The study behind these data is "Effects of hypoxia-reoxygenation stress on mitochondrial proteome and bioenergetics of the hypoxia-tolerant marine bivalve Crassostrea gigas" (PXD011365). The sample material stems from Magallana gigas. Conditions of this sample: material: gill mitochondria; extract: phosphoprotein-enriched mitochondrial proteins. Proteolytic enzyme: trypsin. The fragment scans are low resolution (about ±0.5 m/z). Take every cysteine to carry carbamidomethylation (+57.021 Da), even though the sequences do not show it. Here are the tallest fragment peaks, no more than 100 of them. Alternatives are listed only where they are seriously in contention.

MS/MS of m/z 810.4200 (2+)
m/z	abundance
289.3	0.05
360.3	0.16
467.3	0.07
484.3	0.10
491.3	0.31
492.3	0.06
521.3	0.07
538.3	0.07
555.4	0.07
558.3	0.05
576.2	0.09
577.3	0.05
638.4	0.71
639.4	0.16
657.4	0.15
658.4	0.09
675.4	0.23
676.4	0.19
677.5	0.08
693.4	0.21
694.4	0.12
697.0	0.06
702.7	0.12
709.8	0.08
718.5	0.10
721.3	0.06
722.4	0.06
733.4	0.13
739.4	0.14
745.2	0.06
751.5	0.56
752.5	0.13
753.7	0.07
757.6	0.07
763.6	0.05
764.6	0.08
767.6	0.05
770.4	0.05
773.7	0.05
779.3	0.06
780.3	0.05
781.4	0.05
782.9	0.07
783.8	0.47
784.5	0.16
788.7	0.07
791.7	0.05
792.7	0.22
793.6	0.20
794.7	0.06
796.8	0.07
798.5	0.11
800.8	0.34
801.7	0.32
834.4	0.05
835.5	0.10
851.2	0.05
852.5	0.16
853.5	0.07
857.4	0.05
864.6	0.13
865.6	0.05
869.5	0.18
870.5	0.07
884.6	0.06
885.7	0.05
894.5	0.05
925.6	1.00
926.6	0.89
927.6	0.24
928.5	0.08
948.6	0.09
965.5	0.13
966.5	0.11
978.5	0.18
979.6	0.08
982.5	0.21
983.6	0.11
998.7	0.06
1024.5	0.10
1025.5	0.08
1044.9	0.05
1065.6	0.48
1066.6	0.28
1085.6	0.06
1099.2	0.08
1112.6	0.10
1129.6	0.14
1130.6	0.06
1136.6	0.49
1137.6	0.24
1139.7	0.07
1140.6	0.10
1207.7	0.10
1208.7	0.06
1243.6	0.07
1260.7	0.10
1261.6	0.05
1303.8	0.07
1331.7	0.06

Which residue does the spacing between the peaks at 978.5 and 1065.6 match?
A gap of 87.1 fits serine (S), residue mass 87.0.

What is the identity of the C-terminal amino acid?
The residue is arginine (R).

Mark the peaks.
289.3  y2 +NR
360.3  y3 +A
491.3  y4 +M
638.4  y5 +F
751.5  y6 +I
864.6  y7 +I
978.5  y8 +N
1065.6  y9 +S
1136.6  y10 +A
1207.7  y11 +A
718.5  y13++ +NN
484.3  b5
555.4  b6 +A
869.5  b9 +SNI
982.5  b10 +I
1129.6  b11 +F
1260.7  b12 +M
1331.7  b13 +A
733.4  y6-H2O
467.3  b5-NH3
538.3  b6-NH3
739.4  b8-NH3
852.5  b9-NH3
965.5  b10-NH3
1112.6  b11-NH3
1243.6  b12-NH3
492.3  y4 13C
639.4  y5 13C
752.5  y6 13C
853.5  b9-NH3 13C
865.6  y7 13C
870.5  b9 13C
979.6  y8 13C
983.6  b10 13C
1066.6  y9 13C
1130.6  b11 13C
1137.6  y10 13C
1208.7  y11 13C
1261.6  b12 13C

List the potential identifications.
IANNAASNIIFMANR
Probability correct: 99%
Other candidates: -